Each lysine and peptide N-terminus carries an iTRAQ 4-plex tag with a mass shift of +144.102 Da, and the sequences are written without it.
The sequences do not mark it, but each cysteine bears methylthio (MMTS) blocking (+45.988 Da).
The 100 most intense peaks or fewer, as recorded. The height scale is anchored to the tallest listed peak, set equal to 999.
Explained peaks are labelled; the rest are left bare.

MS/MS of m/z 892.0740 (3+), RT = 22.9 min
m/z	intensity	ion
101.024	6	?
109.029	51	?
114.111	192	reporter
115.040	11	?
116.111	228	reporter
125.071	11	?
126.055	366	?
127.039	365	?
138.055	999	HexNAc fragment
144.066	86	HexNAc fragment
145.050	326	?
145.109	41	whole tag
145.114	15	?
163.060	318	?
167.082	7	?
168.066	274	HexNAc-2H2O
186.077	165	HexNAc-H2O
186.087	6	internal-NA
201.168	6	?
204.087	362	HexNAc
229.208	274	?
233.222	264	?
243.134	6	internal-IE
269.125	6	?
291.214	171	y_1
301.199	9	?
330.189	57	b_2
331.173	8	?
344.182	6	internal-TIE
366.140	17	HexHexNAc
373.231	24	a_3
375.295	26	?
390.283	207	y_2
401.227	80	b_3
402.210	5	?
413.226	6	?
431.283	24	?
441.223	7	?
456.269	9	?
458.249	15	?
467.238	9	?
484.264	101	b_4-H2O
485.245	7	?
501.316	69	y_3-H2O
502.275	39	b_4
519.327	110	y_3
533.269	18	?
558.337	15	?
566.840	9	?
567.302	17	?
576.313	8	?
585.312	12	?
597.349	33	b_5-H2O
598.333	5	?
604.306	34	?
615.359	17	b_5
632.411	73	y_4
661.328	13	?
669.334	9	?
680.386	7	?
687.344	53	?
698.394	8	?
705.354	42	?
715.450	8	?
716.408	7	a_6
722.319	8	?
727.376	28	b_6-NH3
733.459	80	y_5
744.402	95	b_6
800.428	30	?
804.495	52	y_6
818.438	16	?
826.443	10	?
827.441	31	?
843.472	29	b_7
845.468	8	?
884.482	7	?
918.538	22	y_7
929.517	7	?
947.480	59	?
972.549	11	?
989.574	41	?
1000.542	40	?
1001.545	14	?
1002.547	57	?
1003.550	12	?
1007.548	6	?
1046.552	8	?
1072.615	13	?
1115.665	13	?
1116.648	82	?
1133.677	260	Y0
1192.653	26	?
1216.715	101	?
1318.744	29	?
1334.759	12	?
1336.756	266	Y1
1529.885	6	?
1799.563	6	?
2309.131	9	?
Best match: AN(+1540.53)ATIEVK
ID confidence: very likely
Competing matches: -
Mods: an N-glycan of composition HexNAc2Hex7 on N2
Monoisotopic mass: 2673.1981 Da
Intensity explained: 58%
Backbone bonds with an ion: 7 of 7
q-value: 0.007
Protein's organism: Mus musculus

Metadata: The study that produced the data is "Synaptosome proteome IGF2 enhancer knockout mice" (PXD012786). Sample source (organism): Mus musculus. Recorded for this sample: strain: 129S1 background; material: striatal synaptosomes; itraq channels: wild type and Igf2 enhancer knockout striatum pools. Proteolysis was carried out with trypsin. MS/MS acquired on Q Exactive.